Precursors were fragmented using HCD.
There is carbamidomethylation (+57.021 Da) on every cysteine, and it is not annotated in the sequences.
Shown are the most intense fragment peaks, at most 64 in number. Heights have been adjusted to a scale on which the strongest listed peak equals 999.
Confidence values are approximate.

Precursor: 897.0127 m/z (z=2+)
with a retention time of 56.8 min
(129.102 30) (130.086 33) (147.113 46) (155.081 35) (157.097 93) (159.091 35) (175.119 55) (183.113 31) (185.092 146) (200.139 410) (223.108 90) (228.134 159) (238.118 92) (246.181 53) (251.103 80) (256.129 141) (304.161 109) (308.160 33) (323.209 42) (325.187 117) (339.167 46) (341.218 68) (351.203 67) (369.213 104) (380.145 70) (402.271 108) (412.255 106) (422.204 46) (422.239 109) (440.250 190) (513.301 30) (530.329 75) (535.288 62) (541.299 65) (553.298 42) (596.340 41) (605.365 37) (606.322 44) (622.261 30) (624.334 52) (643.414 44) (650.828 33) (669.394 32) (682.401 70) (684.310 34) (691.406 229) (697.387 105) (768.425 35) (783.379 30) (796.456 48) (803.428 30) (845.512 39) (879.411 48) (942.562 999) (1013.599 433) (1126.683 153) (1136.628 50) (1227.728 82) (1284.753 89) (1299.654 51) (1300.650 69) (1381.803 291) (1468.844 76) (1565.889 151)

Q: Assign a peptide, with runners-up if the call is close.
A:
1. NLPSPGTLAPTTLQGVVK (very strong)

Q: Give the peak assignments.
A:
- y9, 942.562
- y10, 1013.599
- a2, 200.139
- y14, 1381.803
- y14 2+, 691.406
- internal PGTLA, 440.250
- b2, 228.134
- y11, 1126.683
- y16, 1565.889
- internal PS, 185.092
- internal PGT, 256.129
- b3, 325.187
- y4, 402.271
- internal PGTL, 369.213
- internal GV, 157.097
- internal PGT-H2O, 238.118
- y13, 1284.753
- y12, 1227.728
- y15, 1468.844
- y5, 530.329
- y14-H2O 2+, 682.401
- internal PTTLQ, 541.299
- y2, 246.181
- internal PSPG, 339.167
- y1, 147.113
- y6, 643.414
- internal PSPGTL, 553.298
- y8, 845.512
- y12-H2O 2+, 605.365
- internal PG, 155.081
- b3-NH3, 308.160
- y1-NH3, 130.086
- y5-NH3, 513.301
- y1-H2O, 129.102

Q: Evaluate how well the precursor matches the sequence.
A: The calculated m/z comes out at 897.0120, for an error of +0.8 ppm.